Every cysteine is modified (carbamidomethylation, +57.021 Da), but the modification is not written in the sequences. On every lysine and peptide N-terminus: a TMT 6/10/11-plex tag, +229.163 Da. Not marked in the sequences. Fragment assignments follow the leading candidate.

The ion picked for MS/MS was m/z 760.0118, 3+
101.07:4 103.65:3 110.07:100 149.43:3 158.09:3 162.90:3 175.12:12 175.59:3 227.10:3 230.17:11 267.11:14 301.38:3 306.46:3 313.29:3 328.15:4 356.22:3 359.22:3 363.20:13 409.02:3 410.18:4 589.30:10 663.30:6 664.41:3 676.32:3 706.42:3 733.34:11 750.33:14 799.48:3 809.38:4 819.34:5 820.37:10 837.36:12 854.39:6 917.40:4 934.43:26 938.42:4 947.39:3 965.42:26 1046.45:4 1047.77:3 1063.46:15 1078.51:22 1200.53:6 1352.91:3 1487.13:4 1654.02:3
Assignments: y(1) = 175.12; y(3) = 363.20; y(5) = 589.30; y(6) = 676.32; y(7) = 733.34; y(8) = 820.37; y(9) = 934.43; y(10) = 1063.46; y(11) = 1200.53; b(1) = 359.22; b(4) = 663.30; b(5) = 750.33; b(6) = 837.36; b(7) = 965.42; b(8) = 1078.51; y(1)-NH3 = 158.09; y(9)-NH3 = 917.40; y(10)-NH3 = 1046.45; b(6)-H2O = 819.34; b(7)-H2O = 947.39; internal PE = 227.10; internal HE = 267.11; internal PET = 328.15; Imm-Q = 101.07; Imm-H = 110.07; intact tag = 230.17
Assignment: ESCGSSQLHENSGSPETSR (prob. 0.99)
Molecular formula: C86[13C]4H145N28[15N]O38S | Theoretical neutral mass: 2277.0131 Da | Precursor error: +0.2 ppm | Intensity explained: 84% | From protein: Receptor-interacting serine/threonine-protein kinase 2 (RIPK2, O43353) | Organism: Homo sapiens | Termini: one end was not made by the enzyme | Residues the ladder does not order: S2-G4, P15-E16, T17-S18

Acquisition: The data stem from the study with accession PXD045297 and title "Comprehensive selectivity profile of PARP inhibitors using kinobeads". The sample was sourced from Homo sapiens. Experimental condition: material: lysate mix of HEK293, K-562, HepG2 cells and placenta; method: kinobeads pull-down, TMT labelled. Peptides were produced with trypsin as the protease.